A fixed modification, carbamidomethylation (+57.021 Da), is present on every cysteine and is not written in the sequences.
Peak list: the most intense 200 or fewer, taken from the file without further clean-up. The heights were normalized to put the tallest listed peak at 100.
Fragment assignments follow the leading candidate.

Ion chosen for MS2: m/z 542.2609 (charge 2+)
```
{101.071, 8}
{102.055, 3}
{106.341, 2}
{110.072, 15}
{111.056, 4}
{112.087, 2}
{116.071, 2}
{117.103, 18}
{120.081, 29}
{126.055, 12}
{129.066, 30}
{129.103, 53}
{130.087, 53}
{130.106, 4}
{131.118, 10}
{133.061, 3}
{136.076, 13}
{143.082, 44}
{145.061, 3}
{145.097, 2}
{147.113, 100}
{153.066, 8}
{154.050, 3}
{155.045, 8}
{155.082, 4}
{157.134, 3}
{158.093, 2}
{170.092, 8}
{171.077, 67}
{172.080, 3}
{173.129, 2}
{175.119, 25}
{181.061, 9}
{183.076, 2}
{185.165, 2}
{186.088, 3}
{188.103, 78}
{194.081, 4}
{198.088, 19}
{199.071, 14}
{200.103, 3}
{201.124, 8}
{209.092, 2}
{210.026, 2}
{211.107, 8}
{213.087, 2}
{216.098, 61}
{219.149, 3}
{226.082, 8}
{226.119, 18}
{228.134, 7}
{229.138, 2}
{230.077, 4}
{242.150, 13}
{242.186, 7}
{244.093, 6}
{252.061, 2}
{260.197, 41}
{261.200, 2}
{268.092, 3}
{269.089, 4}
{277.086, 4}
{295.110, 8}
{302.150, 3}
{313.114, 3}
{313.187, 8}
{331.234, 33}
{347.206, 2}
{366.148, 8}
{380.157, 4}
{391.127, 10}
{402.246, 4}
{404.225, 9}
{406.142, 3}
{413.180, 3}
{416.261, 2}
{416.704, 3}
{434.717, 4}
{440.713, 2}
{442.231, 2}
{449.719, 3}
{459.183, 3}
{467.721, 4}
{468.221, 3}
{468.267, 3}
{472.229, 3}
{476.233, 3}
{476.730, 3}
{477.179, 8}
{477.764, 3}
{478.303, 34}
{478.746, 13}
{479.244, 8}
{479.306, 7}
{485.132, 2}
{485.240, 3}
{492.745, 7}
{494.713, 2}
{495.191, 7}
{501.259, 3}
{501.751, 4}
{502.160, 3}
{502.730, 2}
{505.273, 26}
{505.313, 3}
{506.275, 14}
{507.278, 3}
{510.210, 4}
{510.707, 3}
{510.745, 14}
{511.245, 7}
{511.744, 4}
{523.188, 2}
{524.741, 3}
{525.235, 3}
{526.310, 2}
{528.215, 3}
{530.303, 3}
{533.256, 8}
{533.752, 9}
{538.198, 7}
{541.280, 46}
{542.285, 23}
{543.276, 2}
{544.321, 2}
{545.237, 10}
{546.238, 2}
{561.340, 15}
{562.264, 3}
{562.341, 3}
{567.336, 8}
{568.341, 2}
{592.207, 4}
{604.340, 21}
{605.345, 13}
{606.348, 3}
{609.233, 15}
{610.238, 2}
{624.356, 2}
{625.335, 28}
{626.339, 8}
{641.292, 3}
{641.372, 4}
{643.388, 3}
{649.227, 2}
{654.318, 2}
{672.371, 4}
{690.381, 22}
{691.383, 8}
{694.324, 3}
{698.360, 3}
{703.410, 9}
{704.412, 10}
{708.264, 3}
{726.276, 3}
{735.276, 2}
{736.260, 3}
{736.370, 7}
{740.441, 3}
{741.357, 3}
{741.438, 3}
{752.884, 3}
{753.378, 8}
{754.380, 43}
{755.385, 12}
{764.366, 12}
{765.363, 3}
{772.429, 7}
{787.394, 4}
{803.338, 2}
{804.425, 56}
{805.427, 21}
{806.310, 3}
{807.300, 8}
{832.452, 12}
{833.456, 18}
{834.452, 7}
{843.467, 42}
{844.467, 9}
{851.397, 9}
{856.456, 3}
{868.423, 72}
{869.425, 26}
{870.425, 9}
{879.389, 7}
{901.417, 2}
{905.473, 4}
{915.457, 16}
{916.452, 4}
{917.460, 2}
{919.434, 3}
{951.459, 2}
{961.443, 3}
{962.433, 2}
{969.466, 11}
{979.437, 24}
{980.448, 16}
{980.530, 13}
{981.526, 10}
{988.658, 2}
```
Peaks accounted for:
102.055  immonium E
120.081  immonium F
129.103  y1-H2O
130.087  y1-NH3
130.106  y1-H2O 13C
147.113  y1
188.103  a2
198.088  b2-H2O
199.071  b2-NH3
216.098  b2
226.082  internal-NE-H2O
242.186  y2-H2O
244.093  internal-NE
260.197  y2
261.200  y2 13C
277.086  internal-EM[+15.9949]
295.110  internal-M[+15.9949]F
302.150  a3
313.114  b3-NH3
331.234  y3
366.148  internal-M[+15.9949]FA
391.127  internal-NEM[+15.9949]
434.717  y7++
459.183  b4
476.233  y8-H2O++
476.730  y8-H2O++ 13C
478.303  y4
479.306  y4 13C
485.240  y8++
495.191  internal-EM[+15.9949]FA
533.256  precursor-H2O++
533.752  precursor-NH3++
538.198  internal-NEM[+15.9949]F
561.340  y5-CH4SO
562.341  y5-CH4SO 13C
625.335  y5
626.339  y5 13C
690.381  y6-CH4SO
691.383  y6-CH4SO 13C
735.276  b6-H2O
736.260  b6-NH3
736.370  y6-H2O
754.380  y6
755.385  y6 13C
804.425  y7-CH4SO
805.427  y7-CH4SO 13C
806.310  b7-H2O
807.300  b7-NH3
851.397  y7-NH3
868.423  y7
869.425  y7 13C
870.425  y7 13C2
905.473  y8-CH4SO
951.459  y8-H2O
969.466  y8
Candidate: NTNEM[+15.9949]FAIK - 99%
Modified residues: oxidation on M5
Elemental formula: C46H74N12O16S
Intensity explained: 49%
Cleavages seen: 8 of 8
Protein: Serine/threonine-protein kinase N2 (PKN2, Q16513)
Organism: Homo sapiens
Order not fixed by the main ion series: none

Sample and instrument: Sample: Homo sapiens. Recorded for this sample: material: bladder tissue; method: LC-MS/MS, Q Exactive HF. Digestion of the proteins employed trypsin. The data were collected using HCD fragmentation.